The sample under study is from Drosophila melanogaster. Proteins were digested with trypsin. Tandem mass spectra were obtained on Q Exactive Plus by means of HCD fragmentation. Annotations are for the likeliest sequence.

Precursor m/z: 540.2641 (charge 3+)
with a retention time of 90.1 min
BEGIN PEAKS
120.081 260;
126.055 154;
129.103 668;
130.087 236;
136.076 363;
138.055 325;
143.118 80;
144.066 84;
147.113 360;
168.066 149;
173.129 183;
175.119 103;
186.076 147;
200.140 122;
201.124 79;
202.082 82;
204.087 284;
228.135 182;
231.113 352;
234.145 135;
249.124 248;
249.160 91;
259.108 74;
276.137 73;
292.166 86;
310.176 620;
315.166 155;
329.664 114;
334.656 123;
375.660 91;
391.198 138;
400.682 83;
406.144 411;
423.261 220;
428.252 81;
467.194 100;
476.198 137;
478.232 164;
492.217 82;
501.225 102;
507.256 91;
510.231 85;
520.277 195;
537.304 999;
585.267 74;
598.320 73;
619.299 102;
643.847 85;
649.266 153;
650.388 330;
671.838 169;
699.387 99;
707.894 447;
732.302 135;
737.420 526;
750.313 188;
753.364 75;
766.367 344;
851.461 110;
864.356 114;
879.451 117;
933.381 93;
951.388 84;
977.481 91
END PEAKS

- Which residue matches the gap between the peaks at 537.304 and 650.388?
  The gap equals 113.084 and corresponds to leucine or isoleucine (L/I), which has a residue mass of 113.084.

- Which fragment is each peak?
  120.081 (imm. F); 129.103 (y(1)-H2O+); 130.087 (y(1)-NH3+); 136.076 (imm. Y); 147.113 (y(1)+); 173.129 (int SI-CO); 200.140 (int IN-CO); 201.124 (int SI); 202.082 (int NS); 228.135 (int IN); 249.124 (a(2)+); 259.108 (b(2)-H2O+); 276.137 (int M(ox)K); 292.166 (y(2)-H2O+); 310.176 (y(2)+); 315.166 (int NSI); 375.660 (b(6)-H2O++); 391.198 (int NLY); 406.144 (b(3)-H2O+); 423.261 (y(3)+); 428.252 (int SINL); 476.198 (b(8)-H2O++); 520.277 (y(4)-NH3+); 537.304 (y(4)+); 598.320 (y(10)++); 649.266 (b(5)-H2O+); 650.388 (y(5)+); 671.838 (y(11)++); 737.420 (y(6)+); 750.313 (b(6)-H2O+); 851.461 (y(7)+); 864.356 (b(7)-H2O+); 951.388 (b(8)-H2O+)

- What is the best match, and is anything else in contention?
  EFM(ox)KDTNSINLYK
Estimated confidence: 0.99